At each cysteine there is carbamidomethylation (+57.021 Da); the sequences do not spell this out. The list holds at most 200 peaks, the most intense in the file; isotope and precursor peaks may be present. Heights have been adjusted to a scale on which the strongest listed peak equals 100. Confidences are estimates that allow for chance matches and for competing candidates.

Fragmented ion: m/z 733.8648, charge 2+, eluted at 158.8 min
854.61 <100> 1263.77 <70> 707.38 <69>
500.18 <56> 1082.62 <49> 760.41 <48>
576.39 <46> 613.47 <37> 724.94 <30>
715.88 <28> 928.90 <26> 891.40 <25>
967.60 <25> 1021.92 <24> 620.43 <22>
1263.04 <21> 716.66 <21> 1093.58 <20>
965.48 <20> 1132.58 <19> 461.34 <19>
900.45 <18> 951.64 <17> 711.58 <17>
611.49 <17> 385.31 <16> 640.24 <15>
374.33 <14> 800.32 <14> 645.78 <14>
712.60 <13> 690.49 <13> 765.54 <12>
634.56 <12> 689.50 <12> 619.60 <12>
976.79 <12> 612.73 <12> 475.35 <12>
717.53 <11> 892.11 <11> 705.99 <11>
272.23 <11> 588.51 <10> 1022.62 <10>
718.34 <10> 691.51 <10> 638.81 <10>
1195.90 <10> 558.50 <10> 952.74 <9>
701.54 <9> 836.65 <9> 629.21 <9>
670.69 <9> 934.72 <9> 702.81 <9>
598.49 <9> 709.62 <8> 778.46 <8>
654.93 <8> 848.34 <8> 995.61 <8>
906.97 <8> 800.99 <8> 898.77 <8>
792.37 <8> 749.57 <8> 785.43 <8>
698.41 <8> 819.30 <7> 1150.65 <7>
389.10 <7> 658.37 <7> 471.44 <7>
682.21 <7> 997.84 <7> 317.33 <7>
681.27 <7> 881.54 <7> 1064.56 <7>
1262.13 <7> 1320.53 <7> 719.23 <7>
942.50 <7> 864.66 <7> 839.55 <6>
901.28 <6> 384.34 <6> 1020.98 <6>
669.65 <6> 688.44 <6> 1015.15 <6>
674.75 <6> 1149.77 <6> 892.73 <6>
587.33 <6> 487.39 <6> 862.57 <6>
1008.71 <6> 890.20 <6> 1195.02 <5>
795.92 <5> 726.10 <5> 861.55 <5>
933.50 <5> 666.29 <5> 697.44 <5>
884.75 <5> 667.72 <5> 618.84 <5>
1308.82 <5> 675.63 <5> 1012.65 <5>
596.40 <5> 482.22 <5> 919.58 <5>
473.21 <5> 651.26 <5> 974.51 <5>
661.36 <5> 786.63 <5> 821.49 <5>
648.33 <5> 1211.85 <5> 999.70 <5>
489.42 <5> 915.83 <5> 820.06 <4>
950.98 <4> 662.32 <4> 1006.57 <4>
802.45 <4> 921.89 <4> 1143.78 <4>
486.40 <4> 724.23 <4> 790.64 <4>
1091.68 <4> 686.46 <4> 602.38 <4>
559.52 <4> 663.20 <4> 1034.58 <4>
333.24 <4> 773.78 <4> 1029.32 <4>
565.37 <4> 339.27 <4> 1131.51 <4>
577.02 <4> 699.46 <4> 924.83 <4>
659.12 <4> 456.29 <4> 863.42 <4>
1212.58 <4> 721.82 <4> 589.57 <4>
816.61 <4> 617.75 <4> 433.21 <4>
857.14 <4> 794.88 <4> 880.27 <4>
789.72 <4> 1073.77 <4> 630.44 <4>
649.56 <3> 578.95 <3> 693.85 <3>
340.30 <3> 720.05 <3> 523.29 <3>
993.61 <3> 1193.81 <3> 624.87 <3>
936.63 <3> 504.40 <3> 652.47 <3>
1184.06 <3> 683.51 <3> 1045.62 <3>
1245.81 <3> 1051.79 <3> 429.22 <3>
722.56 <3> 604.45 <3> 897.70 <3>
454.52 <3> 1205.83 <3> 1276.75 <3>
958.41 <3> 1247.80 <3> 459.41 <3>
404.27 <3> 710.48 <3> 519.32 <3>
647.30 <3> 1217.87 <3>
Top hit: [Carbamyl]-DIIDLFMDSGLGK
Estimated probability: 0.90
Formula: C64H103N15O22S
Precursor error: +1.9 ppm
Share of listed intensity explained: 38%
Backbone bonds with an ion: 11 of 12
Protein: Chromosome partition protein Smc (smc, P51834)
Position in protein: 123-135
Taxon: Bacillus subtilis
Annotation: 272.23: b2, 317.33: y3, 374.33: y4, 385.31: b3, 461.34: y5, 500.18: b4, 576.39: y6, 598.49: y11++, 613.47: b5, 654.93: y12++, 689.50: y7-H2O, 690.49: y7-NH3, 707.38: y7, 724.94: parent-H2O++, 760.41: b6, 854.61: y8, 891.40: b7, 967.60: y9, 1006.57: b8, 1082.62: y10, 1093.58: b9, 1132.58: b10-H2O, 1150.65: b10, 1195.90: y11, 1263.77: b11, 1308.82: y12

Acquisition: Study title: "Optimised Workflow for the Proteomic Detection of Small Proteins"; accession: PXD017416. organism=Bacillus subtilis subsp. subtilis str. 168. Sample conditions: strain: 168 trp+; material: cells; extract: Lys-C digest; method: LTQ Orbitrap Elite, CID. The method of fragmentation was CID. Expect fragment mass errors of up to 0.5 m/z.